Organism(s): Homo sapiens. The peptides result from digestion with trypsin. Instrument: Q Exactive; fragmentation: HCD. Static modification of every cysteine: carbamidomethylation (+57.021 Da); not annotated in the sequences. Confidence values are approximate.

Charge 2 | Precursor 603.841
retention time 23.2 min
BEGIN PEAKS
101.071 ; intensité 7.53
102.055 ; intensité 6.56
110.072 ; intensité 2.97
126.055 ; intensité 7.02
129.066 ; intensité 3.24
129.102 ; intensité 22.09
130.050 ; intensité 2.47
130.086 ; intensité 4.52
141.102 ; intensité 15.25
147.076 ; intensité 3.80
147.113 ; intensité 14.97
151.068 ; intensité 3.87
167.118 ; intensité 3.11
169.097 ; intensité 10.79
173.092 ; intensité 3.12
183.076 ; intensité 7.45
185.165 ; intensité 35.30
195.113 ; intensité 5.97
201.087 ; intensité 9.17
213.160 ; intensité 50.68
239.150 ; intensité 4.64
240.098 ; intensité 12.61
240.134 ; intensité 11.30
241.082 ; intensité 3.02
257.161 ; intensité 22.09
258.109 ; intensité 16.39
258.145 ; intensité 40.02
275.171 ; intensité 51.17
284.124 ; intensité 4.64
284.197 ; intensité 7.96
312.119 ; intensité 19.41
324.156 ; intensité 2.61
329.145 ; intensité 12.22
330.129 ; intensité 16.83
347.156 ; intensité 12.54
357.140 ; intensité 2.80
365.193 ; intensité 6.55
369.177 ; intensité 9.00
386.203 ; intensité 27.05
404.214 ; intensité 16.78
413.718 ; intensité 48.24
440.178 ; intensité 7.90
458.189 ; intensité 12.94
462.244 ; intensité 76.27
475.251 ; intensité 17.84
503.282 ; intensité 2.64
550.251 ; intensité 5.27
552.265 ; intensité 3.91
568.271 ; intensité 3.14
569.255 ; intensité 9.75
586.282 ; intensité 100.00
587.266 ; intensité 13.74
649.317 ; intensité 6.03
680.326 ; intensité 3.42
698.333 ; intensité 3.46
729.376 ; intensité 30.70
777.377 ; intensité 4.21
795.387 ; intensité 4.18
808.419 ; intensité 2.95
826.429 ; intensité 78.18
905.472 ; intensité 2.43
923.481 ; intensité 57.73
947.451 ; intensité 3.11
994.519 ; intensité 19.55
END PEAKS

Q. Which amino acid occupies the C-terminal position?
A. K = lysine.

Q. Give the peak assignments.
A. 147.113 = y1; 275.171 = y2; 503.282 = y4; 729.376 = y6; 365.193 = y6 2+; 826.429 = y7; 413.718 = y7 2+; 923.481 = y8; 462.244 = y8 2+; 994.519 = y9; 213.160 = b2; 284.197 = b3; 129.102 = y1-H2O; 130.086 = y1-NH3; 257.161 = y2-H2O; 258.145 = y2-NH3; 808.419 = y7-H2O; 905.472 = y8-H2O; 185.165 = a2; 141.102 = internal-AP-CO; 167.118 = internal-PP-CO; 169.097 = internal-AP; 195.113 = internal-PP; 324.156 = internal-PPE; 550.251 = internal-PPPEE; 552.265 = internal-PPEEV; 649.317 = internal-PPPEEV; 680.326 = internal-PPEEVQ; 101.071 = Imm-Q; 102.055 = Imm-E

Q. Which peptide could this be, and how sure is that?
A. VLAPPPEEVQK
How sure: 0.90
Runners-up: VLAPPPEVEQK (confidence 0.10)
Two adjacent residues could be the other way round.

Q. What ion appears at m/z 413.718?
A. Ion: y7 2+. m/z: 413.718. Corresponds to the last 7 residues (PPEEVQK), charge 2+.

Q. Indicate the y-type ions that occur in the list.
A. y1, y2, y4, y6, y7, y8 and y9.